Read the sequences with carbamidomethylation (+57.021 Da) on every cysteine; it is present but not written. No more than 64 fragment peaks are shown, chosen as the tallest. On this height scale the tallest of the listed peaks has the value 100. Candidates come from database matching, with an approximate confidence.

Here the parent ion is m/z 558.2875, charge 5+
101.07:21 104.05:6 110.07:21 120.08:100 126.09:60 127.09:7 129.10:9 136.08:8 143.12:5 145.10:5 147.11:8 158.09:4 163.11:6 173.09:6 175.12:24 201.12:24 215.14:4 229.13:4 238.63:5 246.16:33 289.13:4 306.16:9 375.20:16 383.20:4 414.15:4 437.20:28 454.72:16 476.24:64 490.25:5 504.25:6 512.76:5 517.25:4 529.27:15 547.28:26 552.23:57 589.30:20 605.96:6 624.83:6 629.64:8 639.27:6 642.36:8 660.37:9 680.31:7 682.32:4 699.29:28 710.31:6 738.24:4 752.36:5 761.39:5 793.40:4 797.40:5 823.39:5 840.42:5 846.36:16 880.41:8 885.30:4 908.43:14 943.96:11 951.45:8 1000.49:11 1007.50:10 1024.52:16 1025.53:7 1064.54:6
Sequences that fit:
#1 IEHHYLDVK[Acetyl]ADSLDHALQLATEAR (prob. 99%)
PTMs: acetylation on K9
Elemental formula: C122H191N35O40
Precursor error: +0.8 ppm
Matched intensity: 58%
Cleavages seen: 17 of 23
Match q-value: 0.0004
Source protein: Urocanate hydratase (hutU, Q9KZ75)
Species: Streptomyces coelicolor
Observed mass: 2786.401 Da
Order not shown by the fragments: I1-H4, S12-H15
Identified fragments:
ion	m/z
imm(Q)	101.07
imm(H)	110.07
imm(K(ac)-NH3)	126.09
imm(Y)	136.08
imm(K(ac))	143.12
internal AT-CO	145.10
y1-NH3	158.09
internal AT	173.09
y1	175.12
internal SL	201.12
a2	215.14
y2-NH3	229.13
y4^2+	238.63
y2	246.16
y3	375.20
b7^2+	454.72
y4	476.24
b8^2+	504.25
b4	517.25
y5-H2O	529.27
y5	547.28
b9^2+	589.30
b15^3+	605.96
b10^2+	624.83
b16^3+	629.64
y6-H2O	642.36
y6	660.37
b5	680.31
b11^2+	682.32
y14-H2O^2+	761.39
b6	793.40
y15-NH3^2+	797.40
b7	908.43
b16^2+	943.96
b17^2+	1000.49
b8	1007.50
b18^2+	1064.54

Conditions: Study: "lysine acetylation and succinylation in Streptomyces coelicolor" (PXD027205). Species of origin: Streptomyces coelicolor. Conditions of this sample: strain: M145; material: mycelium cells; medium: TSB with 50 mM glucose; time: log phase, 2 days. Enzymatic digestion was performed using trypsin. Mass spectrometer Q Exactive HF-X, fragmentation HCD.